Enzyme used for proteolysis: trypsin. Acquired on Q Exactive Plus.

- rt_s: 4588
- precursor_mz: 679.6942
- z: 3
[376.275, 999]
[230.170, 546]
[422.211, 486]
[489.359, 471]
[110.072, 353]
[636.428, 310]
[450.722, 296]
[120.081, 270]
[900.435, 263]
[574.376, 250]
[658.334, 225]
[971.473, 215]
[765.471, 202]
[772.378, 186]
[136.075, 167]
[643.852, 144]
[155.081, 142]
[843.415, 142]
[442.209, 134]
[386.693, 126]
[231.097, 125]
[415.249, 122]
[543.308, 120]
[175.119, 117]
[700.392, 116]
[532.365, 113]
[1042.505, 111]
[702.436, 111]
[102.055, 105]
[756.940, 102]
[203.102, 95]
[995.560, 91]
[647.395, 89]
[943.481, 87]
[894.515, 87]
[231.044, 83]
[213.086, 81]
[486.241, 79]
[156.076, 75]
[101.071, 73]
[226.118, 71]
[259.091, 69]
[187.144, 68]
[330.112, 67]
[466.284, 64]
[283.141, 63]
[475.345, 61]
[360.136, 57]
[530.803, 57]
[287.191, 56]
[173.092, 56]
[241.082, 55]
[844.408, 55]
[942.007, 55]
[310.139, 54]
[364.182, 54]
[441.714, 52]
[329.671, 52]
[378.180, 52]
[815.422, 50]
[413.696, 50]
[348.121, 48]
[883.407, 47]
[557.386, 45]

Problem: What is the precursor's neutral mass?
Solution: 2036.061 Da, from (m/z − 1.00728) × 3.

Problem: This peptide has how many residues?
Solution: Peptide length = 15 residues.

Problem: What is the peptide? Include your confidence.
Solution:
#1 (+229.16)-GQQDNAGAATEEFIK(+229.16): 99%

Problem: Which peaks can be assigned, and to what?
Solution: {"101.071": "imm. Q", "102.055": "imm. E", "120.081": "imm. F", "155.081": "internal AT-H2O", "173.092": "internal AT", "203.102": "internal TE-CO", "213.086": "internal TE-H2O", "230.170": "intact tag", "231.097": "internal TE", "241.082": "internal EE-H2O", "259.091": "internal EE", "287.191": "b1", "376.275": "y1", "415.249": "b2", "489.359": "y2", "543.308": "b3", "636.428": "y3", "658.334": "b4", "765.471": "y4", "772.378": "b5", "815.422": "a6", "843.415": "b6", "883.407": "b7-NH3", "894.515": "y5", "900.435": "b7", "943.481": "a8", "971.473": "b8", "995.560": "y6", "1042.505": "b9"}

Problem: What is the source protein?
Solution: Fructose-bisphosphate aldolase (ALDOC, A0A8C0Z329), residues 316 to 330.

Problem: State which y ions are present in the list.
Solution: y1, y2, y3, y4, y5 and y6.